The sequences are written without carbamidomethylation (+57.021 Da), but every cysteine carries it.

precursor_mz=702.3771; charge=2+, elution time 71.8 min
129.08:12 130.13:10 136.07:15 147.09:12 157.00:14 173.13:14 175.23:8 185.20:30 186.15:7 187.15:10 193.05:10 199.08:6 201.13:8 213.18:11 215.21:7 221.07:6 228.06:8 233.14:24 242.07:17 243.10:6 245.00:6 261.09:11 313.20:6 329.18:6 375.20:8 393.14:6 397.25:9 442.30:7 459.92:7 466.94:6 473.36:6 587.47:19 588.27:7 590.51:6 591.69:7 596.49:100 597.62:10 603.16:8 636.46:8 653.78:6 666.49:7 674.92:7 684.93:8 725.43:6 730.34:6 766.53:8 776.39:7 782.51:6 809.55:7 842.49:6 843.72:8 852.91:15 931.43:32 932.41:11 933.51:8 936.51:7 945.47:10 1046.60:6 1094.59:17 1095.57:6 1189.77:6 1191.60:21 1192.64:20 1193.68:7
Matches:
1. VLPYSNFWHIK, 0.99
Modified residues: none
Molecular formula: C70H98N16O15
Calculated monoisotopic mass: 1402.7398 Da
Bond coverage: 6 of 10
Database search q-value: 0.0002
Order not shown by the fragments: V1-L2, S5-N6, F7-W8, H9-I10
Peak annotations:
mz,ion
129.08,y(1)-H2O
136.07,immonium Y
147.09,y(1)
185.20,a(2)
213.18,b(2)
397.25,y(3)
473.36,b(4)
587.47,y(9)-H2O^2+
596.49,y(9)^2+
730.34,y(5)
931.43,y(7)
932.41,y(7) 13C
1094.59,y(8)
1095.57,y(8) 13C
1191.60,y(9)
1192.64,y(9) 13C

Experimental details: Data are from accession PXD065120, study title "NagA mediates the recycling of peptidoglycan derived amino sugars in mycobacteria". The sample material stems from Mycolicibacterium smegmatis. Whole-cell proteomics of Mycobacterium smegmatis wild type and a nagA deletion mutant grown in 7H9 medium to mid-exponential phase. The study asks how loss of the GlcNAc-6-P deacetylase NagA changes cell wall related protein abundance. The sample: material: whole cells; medium: Middlebrook 7H9; time: mid-exponential phase (OD600 0.8); genotype: nagA deletion mutant. The protease used was trypsin. Analysis was carried out on Orbitrap Fusion. Fragments were measured at unit resolution, so match them within 0.5 m/z.